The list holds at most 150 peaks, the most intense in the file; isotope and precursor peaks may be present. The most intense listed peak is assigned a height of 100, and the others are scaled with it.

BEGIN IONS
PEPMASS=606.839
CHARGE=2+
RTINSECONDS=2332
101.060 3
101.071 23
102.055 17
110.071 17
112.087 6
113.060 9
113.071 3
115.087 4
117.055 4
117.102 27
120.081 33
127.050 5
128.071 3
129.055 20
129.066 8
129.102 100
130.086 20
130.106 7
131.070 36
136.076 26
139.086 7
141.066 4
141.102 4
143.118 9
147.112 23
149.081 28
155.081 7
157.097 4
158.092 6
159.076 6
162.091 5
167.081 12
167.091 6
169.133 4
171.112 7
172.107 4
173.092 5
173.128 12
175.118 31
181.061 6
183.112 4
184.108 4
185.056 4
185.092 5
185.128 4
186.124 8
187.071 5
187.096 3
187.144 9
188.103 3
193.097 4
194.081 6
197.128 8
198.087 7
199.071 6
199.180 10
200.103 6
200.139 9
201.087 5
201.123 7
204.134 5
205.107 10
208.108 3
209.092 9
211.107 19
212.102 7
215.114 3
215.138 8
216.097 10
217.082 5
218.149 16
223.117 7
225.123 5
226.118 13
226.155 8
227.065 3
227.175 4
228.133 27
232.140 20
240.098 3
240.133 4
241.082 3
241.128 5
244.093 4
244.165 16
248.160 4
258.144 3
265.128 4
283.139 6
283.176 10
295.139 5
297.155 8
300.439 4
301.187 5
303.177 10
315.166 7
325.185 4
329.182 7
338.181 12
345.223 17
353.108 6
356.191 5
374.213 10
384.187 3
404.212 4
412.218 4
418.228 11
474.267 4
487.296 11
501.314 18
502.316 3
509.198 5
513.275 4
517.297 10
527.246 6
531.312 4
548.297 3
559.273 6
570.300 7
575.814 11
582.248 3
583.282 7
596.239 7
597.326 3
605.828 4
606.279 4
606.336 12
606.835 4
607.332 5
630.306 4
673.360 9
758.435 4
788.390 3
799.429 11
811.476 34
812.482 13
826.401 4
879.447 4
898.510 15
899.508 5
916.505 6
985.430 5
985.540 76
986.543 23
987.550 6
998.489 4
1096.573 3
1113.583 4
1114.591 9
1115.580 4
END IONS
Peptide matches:
1) VQSSPNLLAAGR (99%)
PTMs: none
Intensity explained: 28%
Protein: Sorbin and SH3 domain-containing protein 2 (Sorbs2, Q3UTJ2)
Protein positions: 25-36
Observed mass: 1211.663 Da
Stretches of unproven order: V1-Q2, P5-L7
Fragment ions: 985.540 y10, 811.476 y8, 175.118 y1, 228.133 b2, 101.071 imm. Q, 986.543 y10 M+1, 232.140 y2, 211.107 b2-NH3, 898.510 y9, 812.482 y8 M+1, 487.296 y5, 303.177 y3, 374.213 y4, 200.139 a2, 297.155 b3-H2O, 315.166 b3, 112.087 imm. R-NH3, 987.550 y10 M+2, 158.092 y1-NH3, 200.103 int AAG, 607.332 prec^2 M+1, 899.508 y9 M+1, 412.218 int SPNL, 606.835 prec^2, 325.185 int PNL, 384.187 b4-H2O, 215.114 y2-NH3, 1096.573 y11-NH3, 548.297 y11-H2O^2

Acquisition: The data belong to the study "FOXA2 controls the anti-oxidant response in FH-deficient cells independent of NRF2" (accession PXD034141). Sample species: Mus musculus. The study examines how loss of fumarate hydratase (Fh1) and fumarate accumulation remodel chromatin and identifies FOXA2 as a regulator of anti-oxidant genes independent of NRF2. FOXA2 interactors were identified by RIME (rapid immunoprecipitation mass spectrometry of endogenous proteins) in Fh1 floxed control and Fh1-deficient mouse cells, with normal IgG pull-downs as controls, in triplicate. Sample conditions: strain: Fh1fl/fl cell line; material: cells; genotype: wild type (Fh1 floxed); time: 48 hours culture; extract: RIME immunoprecipitation, on-bead tryptic digest. For digestion, trypsin was used. How were the spectra acquired? On Q Exactive HF, using HCD.